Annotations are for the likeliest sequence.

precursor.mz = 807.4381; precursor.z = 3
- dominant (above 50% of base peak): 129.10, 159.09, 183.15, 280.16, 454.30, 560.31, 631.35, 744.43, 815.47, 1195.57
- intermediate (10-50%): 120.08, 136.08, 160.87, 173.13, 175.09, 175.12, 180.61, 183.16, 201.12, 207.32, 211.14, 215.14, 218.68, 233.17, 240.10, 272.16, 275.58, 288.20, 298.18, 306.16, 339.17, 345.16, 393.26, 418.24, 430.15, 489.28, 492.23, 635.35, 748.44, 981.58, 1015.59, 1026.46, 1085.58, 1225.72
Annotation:
175.12  y1 +R
418.24  y4 +TAA
489.28  y5 +A
560.31  y6 +A
631.35  y7 +A
744.43  y8 +L
815.47  y9 +A
1015.59  y11 +SL
1225.72  y13 +PI
240.10  b2 +(-17.03)-QQ
339.17  b3 +V
635.35  b6 +KPA
748.44  b7 +L
1195.57  b11
173.13  int IS-28
183.15  int PI-28
201.12  int IS
211.14  int PI
272.16  int SLA
280.16  int PIS-18
298.18  int PIS
Match: (-17.03)-QQVKPALGC(+57.02)TEPISLALAAATAAR
Conf.: 99%
Not ruled out: -
Monoisotopic mass: 2419.2893 Da | Precursor mass error: +1.3 ppm | Share of listed intensity explained: 61% | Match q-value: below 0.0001 | Source protein: UPF0597 protein PMI0145 (PMI0145, B4EU83) | Species: Proteus mirabilis | Precursor neutral mass: 2419.292 Da | Stretches of unproven order: Q1-Q2, K4-A6, G8-E11, P12-I13, S14-L15, T21-A23

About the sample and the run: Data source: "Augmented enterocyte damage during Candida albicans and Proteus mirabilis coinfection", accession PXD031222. Species listed for the study: Candida albicans and Proteus mirabilis HI4320. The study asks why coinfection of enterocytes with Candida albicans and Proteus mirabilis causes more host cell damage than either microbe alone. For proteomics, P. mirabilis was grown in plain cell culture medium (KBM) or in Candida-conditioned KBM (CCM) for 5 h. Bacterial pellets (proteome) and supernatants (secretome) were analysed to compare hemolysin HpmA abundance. The protein sample was treated with trypsin for digestion. Run on Q Exactive HF.